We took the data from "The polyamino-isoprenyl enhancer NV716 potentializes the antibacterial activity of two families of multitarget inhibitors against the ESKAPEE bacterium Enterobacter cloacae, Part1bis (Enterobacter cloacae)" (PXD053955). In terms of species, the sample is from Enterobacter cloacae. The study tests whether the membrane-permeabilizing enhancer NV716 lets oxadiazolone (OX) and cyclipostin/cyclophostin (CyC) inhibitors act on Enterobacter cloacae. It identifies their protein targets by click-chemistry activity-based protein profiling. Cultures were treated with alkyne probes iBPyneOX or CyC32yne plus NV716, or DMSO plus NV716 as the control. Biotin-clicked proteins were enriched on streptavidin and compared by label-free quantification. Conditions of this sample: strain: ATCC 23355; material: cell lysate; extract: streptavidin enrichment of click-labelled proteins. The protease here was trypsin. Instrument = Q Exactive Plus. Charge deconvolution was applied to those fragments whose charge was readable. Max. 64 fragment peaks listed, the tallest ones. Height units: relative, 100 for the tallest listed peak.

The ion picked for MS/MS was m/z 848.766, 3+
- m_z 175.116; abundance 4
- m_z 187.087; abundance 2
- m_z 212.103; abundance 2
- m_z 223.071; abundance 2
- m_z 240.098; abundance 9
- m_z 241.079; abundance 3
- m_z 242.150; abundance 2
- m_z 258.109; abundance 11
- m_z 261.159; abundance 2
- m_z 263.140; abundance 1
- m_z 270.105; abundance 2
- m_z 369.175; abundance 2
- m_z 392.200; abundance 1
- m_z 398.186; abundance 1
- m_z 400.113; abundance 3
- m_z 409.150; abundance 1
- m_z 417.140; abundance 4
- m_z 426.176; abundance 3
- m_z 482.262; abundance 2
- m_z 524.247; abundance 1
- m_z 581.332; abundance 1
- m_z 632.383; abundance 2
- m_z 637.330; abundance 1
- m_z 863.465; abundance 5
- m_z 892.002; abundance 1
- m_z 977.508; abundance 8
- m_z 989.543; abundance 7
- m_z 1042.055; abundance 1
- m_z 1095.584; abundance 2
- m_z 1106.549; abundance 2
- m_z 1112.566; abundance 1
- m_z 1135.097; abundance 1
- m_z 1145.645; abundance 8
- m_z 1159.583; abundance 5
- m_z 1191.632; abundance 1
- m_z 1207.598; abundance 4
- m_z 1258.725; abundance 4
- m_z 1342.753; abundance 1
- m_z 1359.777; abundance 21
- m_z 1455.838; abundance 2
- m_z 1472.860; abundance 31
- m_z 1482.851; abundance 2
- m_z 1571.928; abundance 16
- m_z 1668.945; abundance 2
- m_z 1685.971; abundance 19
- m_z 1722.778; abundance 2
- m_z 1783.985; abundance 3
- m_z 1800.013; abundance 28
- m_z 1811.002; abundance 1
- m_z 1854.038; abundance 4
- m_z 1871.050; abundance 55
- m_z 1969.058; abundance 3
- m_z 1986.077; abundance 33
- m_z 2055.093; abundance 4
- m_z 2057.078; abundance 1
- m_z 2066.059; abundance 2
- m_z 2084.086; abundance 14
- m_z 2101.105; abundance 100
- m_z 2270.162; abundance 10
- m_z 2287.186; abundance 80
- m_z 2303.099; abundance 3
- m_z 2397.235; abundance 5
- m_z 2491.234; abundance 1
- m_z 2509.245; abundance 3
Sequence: EQWN[Deamidated]DANNVLTLRPGVVIGYER (0.45) / EQWN[Deamidated]DANNVLTIRPGVVIGYER (0.40) / EQWNDAN[Deamidated]NVLTLRPGVVIGYER (0.10)
Neutral mass: 2543.276 Da
Fragment matches, assuming the first: [(240.098, "b(2)-H2O"), (241.079, "b(2)-NH3"), (258.109, "b(2)"), (417.140, "int. WN[Deamidated]D"), (426.176, "b(3)-H2O"), (524.247, "y(4)"), (637.330, "y(5)"), (892.002, "y(16)-NH3^2"), (989.543, "y(9)"), (1042.055, "y(19)-H2O^2"), (1112.566, "b(20)-NH3^2"), (1135.097, "y(20)-H2O^2"), (1145.645, "y(10)"), (1258.725, "y(11)"), (1342.753, "y(12)-NH3"), (1359.777, "y(12)"), (1455.838, "y(13)-NH3"), (1472.860, "y(13)"), (1571.928, "y(14)"), (1668.945, "y(15)-NH3"), (1685.971, "y(15)"), (1800.013, "y(16)"), (1854.038, "y(17)-NH3"), (1871.050, "y(17)"), (1969.058, "y(18)-NH3"), (1986.077, "y(18)"), (2084.086, "y(19)-NH3"), (2101.105, "y(19)"), (2270.162, "y(20)-NH3"), (2287.186, "y(20)"), (2397.235, "y(21)-H2O")]